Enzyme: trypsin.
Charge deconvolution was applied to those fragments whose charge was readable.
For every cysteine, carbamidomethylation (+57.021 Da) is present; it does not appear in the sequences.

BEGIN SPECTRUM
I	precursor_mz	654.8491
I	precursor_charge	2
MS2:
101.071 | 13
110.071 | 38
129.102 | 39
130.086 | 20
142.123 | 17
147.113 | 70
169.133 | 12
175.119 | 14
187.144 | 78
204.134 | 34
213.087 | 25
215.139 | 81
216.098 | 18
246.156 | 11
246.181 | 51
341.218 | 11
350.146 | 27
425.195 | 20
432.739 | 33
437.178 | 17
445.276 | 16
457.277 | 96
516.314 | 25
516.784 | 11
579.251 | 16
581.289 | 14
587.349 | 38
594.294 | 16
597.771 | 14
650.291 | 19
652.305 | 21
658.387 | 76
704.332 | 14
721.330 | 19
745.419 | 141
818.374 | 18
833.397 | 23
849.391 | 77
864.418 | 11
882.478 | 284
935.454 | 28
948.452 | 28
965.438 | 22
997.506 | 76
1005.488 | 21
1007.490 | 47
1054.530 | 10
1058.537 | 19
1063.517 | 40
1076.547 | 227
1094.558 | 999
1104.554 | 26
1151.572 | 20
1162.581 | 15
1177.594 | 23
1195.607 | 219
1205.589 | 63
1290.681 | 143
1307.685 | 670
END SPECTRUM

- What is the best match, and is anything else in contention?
  ITPDHSAAAAQVK (prob. 0.99)

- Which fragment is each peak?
  147.113 = y1 +K; 246.181 = y2 +V; 445.276 = y4 +AQ; 516.314 = y5 +A; 587.349 = y6 +A; 658.387 = y7 +A; 745.419 = y8 +S; 882.478 = y9 +H; 997.506 = y10 +D; 1094.558 = y11 +P; 1195.607 = y12 +T; 215.139 = b2 +IT; 864.418 = b9; 935.454 = b10 +A; 1063.517 = b11 +Q; 1162.581 = b12 +V; 129.102 = y1-H2O; 130.086 = y1-NH3; 432.739 = y9-H2O²⁺; 1076.547 = y11-H2O; 1177.594 = y12-H2O; 704.332 = b7-H2O; 187.144 = a2; 213.087 = internal-PD; 350.146 = internal-PDH; 437.178 = internal-PDHS; 579.251 = internal-PDHSAA; 101.071 = immonium Q; 110.071 = immonium H